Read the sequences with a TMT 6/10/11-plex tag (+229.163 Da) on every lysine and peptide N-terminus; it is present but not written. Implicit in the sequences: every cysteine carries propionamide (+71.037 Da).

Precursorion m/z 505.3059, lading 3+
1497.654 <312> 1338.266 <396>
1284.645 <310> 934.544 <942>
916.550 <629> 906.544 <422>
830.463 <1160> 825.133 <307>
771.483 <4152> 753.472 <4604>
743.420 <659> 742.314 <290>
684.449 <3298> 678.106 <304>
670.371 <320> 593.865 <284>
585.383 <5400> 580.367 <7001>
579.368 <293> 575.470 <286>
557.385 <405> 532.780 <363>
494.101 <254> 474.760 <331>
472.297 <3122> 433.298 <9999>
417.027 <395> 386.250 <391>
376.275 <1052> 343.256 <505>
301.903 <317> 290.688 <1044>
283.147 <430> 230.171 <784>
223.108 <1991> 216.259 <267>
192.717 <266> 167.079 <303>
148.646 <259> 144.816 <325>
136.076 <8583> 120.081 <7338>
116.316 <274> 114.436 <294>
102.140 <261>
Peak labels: 376.275 = y1 +K | 433.298 = y2 +G | 580.367 = y3 +F | 290.688 = y3(2+) | 830.463 = y5 +SY | 343.256 = b1 +L | 472.297 = b2 +E | 585.383 = b3 +L | 684.449 = b4 +V | 771.483 = b5 +S | 934.544 = b6 +Y | 753.472 = b5-H2O | 557.385 = a3 | 120.081 = imm(F) | 136.076 = imm(Y) | 230.171 = intact tag
Leading candidate: LELVSYFGK
P(correct): 0.99
Other candidates: n/a
Calculated mass: 1512.8958 Da
Error: +0.1 ppm
Explained intensity: 84%
Bonds covered: 8 of 8
From protein: 2',3'-cyclic-nucleotide 3'-phosphodiesterase (Cnp, P16330)
Residues: 235-243
Organism: Mus musculus
Measured neutral mass: 1512.896 Da
Order not fixed by the main ion series: none

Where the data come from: The sample originates from Mus musculus. Sample conditions: material: brain myelin; mixed conditions: wild type and FA2H knockout at 6, 13 and 17 months. Proteins were cut into peptides with trypsin. MS/MS acquired on LTQ Orbitrap Velos. Processing: isotope clusters collapsed and converted to charge 1; other peaks left as measured.